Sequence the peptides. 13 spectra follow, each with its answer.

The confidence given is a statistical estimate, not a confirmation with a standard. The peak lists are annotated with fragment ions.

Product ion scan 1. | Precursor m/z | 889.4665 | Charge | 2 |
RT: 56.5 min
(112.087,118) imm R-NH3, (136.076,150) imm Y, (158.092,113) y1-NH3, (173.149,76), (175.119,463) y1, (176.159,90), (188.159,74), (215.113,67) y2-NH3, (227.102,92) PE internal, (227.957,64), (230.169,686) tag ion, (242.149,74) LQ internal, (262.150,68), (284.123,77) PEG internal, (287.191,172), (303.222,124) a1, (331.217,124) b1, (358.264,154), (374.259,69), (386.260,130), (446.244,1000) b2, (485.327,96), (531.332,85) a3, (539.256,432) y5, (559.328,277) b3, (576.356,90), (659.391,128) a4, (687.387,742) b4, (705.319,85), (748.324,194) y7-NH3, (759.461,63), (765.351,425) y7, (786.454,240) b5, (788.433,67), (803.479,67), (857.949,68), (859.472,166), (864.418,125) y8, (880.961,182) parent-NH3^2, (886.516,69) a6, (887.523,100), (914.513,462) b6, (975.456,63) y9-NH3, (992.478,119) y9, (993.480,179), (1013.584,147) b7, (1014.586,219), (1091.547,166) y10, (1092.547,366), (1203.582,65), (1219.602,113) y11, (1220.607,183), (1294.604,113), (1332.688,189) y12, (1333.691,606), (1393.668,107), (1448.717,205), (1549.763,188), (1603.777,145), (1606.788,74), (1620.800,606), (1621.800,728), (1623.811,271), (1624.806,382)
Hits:
* (tmt)-TDLQVQVPEGSYGR | near certain, 99%

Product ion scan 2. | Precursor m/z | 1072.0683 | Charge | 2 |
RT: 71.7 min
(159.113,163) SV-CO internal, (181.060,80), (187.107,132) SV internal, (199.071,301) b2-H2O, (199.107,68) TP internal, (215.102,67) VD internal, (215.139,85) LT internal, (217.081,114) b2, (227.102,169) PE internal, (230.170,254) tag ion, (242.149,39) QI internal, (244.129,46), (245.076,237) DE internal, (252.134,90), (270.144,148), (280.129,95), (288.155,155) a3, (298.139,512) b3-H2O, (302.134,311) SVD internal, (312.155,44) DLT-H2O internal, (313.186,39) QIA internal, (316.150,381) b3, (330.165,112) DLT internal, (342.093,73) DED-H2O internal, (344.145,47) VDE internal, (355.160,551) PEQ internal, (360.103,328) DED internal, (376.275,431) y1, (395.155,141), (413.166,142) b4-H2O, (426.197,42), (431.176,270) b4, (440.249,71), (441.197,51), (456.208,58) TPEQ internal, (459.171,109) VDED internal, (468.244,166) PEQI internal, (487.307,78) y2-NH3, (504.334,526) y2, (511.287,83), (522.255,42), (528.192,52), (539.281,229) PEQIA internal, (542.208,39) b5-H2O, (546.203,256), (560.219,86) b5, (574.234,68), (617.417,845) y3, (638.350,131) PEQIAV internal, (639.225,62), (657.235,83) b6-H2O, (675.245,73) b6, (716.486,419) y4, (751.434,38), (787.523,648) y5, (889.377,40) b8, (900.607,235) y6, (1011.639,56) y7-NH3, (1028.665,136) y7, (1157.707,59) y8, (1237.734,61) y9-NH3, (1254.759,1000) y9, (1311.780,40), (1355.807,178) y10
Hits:
* (ac)-SSVDEDLTPEQIAVLQK(tmt) | near certain, 99%

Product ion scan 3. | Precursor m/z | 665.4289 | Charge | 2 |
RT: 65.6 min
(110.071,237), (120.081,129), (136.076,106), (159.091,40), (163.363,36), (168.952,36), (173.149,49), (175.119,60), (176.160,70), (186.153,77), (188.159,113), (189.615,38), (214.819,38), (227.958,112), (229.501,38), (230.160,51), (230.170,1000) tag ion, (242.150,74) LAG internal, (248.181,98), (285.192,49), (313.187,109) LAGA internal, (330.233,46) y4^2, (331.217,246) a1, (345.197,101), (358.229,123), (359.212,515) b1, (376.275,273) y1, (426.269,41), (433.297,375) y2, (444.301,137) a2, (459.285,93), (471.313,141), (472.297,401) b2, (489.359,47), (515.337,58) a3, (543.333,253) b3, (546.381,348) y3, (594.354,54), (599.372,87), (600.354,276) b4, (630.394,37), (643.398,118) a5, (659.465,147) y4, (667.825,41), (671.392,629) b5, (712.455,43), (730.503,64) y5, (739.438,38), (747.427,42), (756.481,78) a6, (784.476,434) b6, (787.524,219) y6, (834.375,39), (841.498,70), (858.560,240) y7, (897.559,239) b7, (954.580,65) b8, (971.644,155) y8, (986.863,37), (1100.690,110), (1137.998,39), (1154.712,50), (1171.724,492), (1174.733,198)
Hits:
* (tmt)-ELAGAIIGK(tmt) | near certain, 99%

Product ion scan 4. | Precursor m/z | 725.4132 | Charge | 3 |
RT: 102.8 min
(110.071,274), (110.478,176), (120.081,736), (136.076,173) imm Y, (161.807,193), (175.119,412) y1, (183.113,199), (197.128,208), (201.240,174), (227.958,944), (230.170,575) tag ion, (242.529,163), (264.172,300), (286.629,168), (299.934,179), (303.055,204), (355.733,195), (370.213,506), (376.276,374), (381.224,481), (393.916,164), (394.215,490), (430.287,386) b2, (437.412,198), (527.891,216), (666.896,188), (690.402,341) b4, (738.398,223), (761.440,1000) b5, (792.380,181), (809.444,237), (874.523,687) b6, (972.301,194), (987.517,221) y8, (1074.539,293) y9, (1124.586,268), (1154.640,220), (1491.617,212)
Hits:
* (tmt)-SIPYALLLSELEIDNVR | very likely, 90%

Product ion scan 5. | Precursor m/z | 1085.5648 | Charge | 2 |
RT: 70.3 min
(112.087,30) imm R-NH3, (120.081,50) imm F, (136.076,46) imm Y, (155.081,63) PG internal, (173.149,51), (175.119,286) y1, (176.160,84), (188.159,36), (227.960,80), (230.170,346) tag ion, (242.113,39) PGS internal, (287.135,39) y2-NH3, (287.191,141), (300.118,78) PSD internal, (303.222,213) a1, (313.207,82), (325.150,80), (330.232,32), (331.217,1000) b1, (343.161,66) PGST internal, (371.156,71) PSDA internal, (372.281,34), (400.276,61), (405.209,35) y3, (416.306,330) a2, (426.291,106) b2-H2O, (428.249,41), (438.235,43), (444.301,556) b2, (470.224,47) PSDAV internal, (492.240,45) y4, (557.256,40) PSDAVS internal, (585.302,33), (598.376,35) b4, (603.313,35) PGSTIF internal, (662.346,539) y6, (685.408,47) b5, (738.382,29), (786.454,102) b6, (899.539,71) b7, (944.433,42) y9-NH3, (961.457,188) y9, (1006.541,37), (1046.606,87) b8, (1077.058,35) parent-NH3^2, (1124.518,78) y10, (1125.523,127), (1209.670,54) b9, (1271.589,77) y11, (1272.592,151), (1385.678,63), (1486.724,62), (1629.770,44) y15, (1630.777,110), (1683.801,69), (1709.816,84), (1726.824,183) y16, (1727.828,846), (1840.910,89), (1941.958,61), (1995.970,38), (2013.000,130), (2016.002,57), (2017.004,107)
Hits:
* (tmt)-TIPGSTIFYPSDAVSTER | near certain, 99%

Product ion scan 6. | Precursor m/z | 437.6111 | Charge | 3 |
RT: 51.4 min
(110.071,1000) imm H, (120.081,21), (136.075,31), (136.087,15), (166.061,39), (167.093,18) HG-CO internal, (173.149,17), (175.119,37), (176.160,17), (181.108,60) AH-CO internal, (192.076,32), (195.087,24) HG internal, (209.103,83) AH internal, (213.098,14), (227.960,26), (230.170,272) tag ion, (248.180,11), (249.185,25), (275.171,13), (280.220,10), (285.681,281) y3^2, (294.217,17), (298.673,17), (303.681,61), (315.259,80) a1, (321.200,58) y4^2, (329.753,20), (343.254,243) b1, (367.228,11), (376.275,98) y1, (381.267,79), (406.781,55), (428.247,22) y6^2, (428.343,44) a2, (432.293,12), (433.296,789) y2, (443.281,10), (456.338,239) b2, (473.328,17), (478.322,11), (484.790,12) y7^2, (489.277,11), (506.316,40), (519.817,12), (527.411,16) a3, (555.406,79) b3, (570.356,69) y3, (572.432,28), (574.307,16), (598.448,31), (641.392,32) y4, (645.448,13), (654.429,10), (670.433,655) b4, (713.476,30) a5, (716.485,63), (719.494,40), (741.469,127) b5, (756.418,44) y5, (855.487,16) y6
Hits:
* (tmt)-LIVDAHGK(tmt) | near certain, 99%

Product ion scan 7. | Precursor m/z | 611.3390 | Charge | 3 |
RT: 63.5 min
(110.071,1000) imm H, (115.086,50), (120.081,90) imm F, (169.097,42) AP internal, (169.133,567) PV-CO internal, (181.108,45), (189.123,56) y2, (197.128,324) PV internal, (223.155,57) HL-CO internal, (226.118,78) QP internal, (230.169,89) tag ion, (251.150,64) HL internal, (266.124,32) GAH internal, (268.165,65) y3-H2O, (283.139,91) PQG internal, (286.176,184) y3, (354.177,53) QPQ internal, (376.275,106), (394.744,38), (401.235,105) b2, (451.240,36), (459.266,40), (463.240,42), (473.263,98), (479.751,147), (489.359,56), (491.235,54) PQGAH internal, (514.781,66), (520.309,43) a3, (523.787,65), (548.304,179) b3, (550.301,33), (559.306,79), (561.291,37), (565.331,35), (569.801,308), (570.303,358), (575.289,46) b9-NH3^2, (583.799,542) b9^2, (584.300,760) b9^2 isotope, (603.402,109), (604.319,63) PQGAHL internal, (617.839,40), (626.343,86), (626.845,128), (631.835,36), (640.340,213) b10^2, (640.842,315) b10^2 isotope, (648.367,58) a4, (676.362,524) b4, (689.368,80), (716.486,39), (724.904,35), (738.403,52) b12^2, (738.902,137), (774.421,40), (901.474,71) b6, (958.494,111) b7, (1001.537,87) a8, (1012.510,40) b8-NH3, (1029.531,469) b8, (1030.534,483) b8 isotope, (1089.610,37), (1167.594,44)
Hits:
* (tmt)-NGFQPQGAHLPVAPVA | near certain, 99%

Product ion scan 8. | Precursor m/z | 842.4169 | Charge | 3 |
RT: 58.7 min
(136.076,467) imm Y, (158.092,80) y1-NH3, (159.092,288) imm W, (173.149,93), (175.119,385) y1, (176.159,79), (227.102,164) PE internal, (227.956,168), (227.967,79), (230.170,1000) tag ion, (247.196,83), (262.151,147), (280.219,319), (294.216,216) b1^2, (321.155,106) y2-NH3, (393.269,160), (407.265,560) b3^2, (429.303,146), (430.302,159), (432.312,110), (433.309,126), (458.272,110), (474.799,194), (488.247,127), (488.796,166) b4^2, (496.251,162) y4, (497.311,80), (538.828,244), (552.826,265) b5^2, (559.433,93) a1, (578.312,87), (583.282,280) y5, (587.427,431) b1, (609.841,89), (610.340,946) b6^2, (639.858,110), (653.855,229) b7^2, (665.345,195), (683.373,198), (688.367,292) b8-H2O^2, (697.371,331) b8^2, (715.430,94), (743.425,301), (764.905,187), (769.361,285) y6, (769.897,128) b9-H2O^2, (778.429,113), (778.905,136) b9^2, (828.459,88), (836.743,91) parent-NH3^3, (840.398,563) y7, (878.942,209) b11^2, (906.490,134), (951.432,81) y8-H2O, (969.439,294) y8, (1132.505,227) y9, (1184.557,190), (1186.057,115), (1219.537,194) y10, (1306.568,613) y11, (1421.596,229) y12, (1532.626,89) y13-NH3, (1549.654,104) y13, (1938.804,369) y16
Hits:
* (tmt)-K(tmt)PEYQDSSYEAWSGTYR | near certain, 99%

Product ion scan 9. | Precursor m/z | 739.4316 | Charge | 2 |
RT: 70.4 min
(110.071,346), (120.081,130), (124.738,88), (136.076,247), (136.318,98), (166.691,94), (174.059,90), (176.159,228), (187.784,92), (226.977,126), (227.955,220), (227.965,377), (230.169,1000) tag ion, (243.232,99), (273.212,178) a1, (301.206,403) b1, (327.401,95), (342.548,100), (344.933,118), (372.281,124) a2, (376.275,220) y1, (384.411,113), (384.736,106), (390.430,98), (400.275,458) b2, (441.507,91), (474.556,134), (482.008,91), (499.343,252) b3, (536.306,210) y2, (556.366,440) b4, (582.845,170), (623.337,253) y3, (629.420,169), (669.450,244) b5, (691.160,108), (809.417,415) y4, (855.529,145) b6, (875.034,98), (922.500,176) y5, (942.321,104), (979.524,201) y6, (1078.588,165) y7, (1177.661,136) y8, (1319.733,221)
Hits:
* (tmt)-AVVGIWSC(cam)K(tmt) | near certain, 99%

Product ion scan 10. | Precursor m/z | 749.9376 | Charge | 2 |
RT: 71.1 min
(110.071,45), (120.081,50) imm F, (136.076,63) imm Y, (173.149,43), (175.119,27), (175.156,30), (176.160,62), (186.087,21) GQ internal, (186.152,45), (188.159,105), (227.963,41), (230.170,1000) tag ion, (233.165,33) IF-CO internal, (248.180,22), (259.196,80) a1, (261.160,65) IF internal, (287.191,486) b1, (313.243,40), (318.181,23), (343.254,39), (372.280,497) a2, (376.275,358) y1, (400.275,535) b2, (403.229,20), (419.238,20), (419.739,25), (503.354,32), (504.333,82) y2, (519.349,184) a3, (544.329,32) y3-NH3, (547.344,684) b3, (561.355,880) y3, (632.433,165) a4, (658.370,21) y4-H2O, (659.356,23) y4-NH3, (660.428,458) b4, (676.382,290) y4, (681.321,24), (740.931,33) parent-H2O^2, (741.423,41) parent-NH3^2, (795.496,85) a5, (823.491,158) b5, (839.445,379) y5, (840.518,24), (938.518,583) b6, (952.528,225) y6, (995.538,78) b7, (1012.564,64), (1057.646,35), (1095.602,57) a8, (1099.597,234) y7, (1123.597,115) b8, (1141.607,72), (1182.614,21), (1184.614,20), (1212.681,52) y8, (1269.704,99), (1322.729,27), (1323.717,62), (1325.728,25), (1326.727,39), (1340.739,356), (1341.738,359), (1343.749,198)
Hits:
* (tmt)-GIFLYDGQK(tmt) | near certain, 99%

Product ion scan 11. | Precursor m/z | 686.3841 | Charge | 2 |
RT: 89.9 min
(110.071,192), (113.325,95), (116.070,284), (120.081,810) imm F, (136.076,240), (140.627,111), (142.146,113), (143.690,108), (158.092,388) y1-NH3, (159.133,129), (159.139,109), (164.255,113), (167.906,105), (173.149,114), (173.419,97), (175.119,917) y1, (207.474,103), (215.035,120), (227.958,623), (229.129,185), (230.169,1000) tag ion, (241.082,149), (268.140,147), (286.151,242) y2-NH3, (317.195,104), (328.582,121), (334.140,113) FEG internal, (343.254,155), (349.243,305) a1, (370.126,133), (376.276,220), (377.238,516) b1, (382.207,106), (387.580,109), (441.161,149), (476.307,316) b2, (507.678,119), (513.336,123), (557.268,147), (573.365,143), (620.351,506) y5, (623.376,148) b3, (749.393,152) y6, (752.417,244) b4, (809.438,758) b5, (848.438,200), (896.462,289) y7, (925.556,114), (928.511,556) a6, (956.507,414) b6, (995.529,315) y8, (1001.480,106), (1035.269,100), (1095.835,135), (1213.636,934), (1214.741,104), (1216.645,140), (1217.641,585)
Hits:
* (tmt)-FVFEGFLQR | near certain, 99%

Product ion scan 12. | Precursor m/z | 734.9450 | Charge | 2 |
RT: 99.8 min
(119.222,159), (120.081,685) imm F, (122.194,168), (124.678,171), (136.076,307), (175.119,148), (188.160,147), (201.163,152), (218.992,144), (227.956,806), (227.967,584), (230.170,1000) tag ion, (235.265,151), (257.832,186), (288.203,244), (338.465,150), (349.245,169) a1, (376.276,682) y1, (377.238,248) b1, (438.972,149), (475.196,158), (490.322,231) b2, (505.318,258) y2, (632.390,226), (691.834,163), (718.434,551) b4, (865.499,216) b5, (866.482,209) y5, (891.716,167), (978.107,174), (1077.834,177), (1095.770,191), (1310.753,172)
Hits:
* (tmt)-FLLDFVEK(tmt) | near certain, 99%

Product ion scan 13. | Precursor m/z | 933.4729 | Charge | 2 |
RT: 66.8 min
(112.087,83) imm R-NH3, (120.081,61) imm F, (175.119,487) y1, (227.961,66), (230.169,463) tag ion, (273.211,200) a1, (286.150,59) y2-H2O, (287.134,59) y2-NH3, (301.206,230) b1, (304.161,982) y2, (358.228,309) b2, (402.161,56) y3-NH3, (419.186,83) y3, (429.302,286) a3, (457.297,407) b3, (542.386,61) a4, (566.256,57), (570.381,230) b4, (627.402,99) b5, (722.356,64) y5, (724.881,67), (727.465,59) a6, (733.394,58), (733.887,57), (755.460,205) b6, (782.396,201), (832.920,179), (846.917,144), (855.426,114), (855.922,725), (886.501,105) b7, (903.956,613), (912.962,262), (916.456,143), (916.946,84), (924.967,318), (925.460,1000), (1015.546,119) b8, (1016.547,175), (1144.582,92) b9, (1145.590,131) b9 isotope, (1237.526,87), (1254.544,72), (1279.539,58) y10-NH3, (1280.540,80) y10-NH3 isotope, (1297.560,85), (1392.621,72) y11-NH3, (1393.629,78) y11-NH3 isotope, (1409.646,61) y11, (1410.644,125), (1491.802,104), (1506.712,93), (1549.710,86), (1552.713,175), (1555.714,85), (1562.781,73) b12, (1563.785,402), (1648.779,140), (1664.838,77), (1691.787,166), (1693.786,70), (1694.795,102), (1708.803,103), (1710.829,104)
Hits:
* (tmt)-AGVLGQMEEFRDER | near certain, 99%

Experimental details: The sample was prepared from Drosophila melanogaster. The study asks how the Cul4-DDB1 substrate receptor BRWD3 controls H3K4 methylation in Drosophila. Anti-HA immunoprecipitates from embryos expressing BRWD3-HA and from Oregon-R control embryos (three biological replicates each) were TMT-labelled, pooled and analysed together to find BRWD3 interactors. Sample conditions: material: embryos; time: 18-24 h after egg laying; extract: anti-HA immunoprecipitation; mixed conditions: BRWD3-HA IP and Oregon-R control IP, 3 replicates each. The proteins had been digested by trypsin. Measured on Orbitrap Fusion (HCD).